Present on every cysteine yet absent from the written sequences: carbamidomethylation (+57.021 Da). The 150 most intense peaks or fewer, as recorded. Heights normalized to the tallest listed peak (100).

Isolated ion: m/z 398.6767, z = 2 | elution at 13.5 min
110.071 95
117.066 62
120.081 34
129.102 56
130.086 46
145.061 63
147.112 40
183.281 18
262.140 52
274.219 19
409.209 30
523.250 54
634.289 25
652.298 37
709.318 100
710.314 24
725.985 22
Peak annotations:
* 147.112 = y1 +K
* 262.140 = y2 +D
* 409.209 = y3 +F
* 523.250 = y4 +N
* 652.298 = y5 +E
* 709.318 = y6 +G
* 145.061 = b2 +SG
* 129.102 = y1-H2O
* 130.086 = y1-NH3
* 634.289 = y5-H2O
* 117.066 = a2
* 120.081 = imm F
Likeliest peptide: SGENFDK (confident)
Monoisotopic mass: 795.3399 Da
Explained intensity: 77%
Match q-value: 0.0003
Order taken from the database: none

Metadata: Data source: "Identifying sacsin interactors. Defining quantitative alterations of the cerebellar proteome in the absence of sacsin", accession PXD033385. Species in the dataset: Homo sapiens and Mus musculus. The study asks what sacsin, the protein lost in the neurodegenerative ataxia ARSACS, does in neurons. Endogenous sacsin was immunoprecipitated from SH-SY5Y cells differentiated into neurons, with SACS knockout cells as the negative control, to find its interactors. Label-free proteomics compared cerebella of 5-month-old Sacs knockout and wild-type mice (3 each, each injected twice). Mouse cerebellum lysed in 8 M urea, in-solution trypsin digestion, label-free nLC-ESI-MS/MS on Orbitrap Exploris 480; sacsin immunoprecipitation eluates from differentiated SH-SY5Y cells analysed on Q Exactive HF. Enzyme used for proteolysis: trypsin. Fragmentation type: HCD.